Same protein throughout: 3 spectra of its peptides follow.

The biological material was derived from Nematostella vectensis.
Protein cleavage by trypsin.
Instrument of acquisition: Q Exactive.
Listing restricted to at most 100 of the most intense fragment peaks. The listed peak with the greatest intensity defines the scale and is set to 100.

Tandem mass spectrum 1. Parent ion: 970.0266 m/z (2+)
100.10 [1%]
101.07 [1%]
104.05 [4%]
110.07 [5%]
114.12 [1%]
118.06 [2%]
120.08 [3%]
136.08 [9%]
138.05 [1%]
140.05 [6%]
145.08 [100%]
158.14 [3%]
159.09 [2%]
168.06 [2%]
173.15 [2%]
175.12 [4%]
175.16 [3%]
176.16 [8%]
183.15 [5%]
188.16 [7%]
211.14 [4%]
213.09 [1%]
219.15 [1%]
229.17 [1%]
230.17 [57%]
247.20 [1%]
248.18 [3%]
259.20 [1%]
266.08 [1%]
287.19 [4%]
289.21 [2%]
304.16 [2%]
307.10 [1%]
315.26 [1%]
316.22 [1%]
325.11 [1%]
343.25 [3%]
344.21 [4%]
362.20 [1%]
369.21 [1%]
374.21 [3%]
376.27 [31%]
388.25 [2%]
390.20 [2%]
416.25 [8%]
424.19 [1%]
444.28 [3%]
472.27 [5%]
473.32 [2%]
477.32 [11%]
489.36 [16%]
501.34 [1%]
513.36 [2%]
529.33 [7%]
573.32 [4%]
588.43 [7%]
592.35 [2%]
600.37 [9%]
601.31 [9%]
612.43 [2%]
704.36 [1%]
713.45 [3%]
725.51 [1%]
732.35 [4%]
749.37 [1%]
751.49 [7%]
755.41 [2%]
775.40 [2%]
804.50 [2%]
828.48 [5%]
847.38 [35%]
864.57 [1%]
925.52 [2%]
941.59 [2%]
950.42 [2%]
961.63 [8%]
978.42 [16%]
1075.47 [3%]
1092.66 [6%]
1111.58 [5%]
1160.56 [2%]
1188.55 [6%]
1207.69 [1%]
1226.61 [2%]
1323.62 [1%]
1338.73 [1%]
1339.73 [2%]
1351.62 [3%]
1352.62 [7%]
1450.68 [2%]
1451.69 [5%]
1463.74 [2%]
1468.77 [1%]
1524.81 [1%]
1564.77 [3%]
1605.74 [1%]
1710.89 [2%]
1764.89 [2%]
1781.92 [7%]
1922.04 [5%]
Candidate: [+229.1629]-GGQEMDMPIYVLK[+229.1629] (confident)
What each peak is: 101.07 [imm(Q)], 104.05 [imm(M)], 136.08 [imm(Y)], 230.17 [tag ion], 259.20 [a1+], 287.19 [b1+], 316.22 [a2+], 344.21 [b2+], 374.21 [PIY internal], 376.27 [y1+], 444.28 [a3+], 472.27 [b3+], 489.36 [y2+], 573.32 [a4+], 588.43 [y3+], 601.31 [b4+], 704.36 [a5+], 732.35 [b5+], 751.49 [y4+], 847.38 [b6+], 864.57 [y5+], 950.42 [a7+], 961.63 [y6+], 978.42 [b7+], 1075.47 [b8+], 1092.66 [y7+], 1160.56 [a9+], 1188.55 [b9+], 1207.69 [y8+], 1323.62 [a10+], 1338.73 [y9+], 1351.62 [b10+], 1450.68 [b11+]

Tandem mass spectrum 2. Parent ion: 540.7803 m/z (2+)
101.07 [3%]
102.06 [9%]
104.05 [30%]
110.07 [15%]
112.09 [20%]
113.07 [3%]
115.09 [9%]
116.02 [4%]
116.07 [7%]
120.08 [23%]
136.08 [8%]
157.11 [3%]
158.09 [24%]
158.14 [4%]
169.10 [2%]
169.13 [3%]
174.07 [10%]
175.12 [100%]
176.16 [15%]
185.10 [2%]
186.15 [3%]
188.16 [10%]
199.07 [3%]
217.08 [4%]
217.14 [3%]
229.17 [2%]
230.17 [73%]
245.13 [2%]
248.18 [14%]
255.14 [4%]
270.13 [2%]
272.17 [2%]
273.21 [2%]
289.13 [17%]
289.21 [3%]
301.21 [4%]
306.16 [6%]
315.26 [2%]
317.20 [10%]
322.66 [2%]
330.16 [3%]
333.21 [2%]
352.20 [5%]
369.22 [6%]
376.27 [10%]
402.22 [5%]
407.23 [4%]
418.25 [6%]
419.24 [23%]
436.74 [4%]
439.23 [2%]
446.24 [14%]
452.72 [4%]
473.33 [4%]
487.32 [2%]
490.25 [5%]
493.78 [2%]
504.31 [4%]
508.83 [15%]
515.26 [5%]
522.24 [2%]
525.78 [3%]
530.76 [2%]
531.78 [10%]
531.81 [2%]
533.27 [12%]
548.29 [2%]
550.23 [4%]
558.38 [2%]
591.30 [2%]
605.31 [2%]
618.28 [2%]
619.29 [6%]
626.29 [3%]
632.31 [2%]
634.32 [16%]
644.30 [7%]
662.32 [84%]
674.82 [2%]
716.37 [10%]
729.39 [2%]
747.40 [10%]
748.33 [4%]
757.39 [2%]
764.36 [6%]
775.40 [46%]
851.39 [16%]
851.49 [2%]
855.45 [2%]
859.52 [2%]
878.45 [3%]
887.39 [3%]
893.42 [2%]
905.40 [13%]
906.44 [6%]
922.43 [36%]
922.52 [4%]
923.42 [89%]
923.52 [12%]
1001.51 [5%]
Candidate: [+229.1629]-SESELMR (confident)
What each peak is: 102.06 [imm(E)], 104.05 [imm(M)], 112.09 [imm(R-NH3)], 157.11 [y1-H2O+], 158.09 [y1-NH3+], 175.12 [y1+], 199.07 [ES-H2O internal], 217.08 [ES internal], 217.14 [LM-CO internal], 230.17 [tag ion], 245.13 [LM internal], 289.13 [y2-NH3+], 289.21 [a1+], 306.16 [y2+], 317.20 [b1+], 330.16 [SEL internal], 402.22 [y3-NH3+], 418.25 [a2+], 419.24 [y3+], 446.24 [b2+], 515.26 [b3-H2O+], 531.78 [p-H2O++], 533.27 [b3+], 548.29 [y4+], 634.32 [a4+], 644.30 [b4-H2O+], 662.32 [b4+], 747.40 [a5+], 757.39 [b5-H2O+], 764.36 [y6+], 775.40 [b5+], 906.44 [b6+]

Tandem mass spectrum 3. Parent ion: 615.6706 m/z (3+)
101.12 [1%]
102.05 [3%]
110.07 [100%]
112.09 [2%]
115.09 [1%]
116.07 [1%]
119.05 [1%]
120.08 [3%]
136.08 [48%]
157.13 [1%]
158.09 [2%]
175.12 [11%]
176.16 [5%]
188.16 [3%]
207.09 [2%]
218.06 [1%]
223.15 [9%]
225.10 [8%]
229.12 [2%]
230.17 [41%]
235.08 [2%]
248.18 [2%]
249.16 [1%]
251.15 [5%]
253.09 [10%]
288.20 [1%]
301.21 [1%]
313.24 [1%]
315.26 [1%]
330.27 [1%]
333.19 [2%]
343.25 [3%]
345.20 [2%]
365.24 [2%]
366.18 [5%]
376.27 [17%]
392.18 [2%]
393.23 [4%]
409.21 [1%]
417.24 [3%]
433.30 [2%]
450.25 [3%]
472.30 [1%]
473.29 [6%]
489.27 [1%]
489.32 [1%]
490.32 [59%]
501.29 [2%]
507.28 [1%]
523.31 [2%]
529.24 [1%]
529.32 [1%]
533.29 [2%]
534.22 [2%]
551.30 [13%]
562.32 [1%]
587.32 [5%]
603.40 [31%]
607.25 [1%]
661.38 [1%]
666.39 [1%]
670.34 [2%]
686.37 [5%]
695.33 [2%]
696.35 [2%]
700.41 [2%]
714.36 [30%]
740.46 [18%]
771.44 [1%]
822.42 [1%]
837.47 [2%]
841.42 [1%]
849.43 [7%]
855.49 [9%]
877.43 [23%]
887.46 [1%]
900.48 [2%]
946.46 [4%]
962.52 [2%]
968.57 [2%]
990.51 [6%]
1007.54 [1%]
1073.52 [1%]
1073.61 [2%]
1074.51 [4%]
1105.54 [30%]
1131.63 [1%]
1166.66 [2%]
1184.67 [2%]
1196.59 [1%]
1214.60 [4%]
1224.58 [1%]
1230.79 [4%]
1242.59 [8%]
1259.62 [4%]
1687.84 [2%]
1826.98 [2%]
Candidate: [+229.1629]-YGTYYIDHINK[+229.1629] (confident)
What each peak is: 110.07 [imm(H)], 136.08 [imm(Y)], 223.15 [HI-CO internal], 225.10 [DH-CO internal], 229.12 [ID internal], 230.17 [tag ion], 251.15 [HI internal], 253.09 [DH internal], 365.24 [a1+], 366.18 [IDH internal], 376.27 [y1+], 392.18 [YID internal], 393.23 [b1+], 450.25 [b2+], 473.29 [y2-NH3+], 490.32 [y2+], 523.31 [a3+], 529.24 [YIDH internal], 533.29 [b3-H2O+], 551.30 [b3+], 603.40 [y3+], 686.37 [a4+], 696.35 [b4-H2O+], 714.36 [b4+], 740.46 [y4+], 837.47 [y5-H2O+], 849.43 [a5+], 855.49 [y5+], 877.43 [b5+], 962.52 [a6+], 968.57 [y6+], 990.51 [b6+], 1105.54 [b7+], 1131.63 [y7+], 1214.60 [a8+], 1224.58 [b8-H2O+], 1242.59 [b8+]

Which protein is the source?
Uncharacterized protein (NEMVEDRAFT_v1g20232, A7S157).

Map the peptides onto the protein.
YGTYYIDHINK (285-295), SESELMR (1033-1039), GGQEMDMPIYVLK (1067-1079).

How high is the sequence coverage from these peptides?
Residues covered: 31; residues in the protein: 1130; coverage: 3%.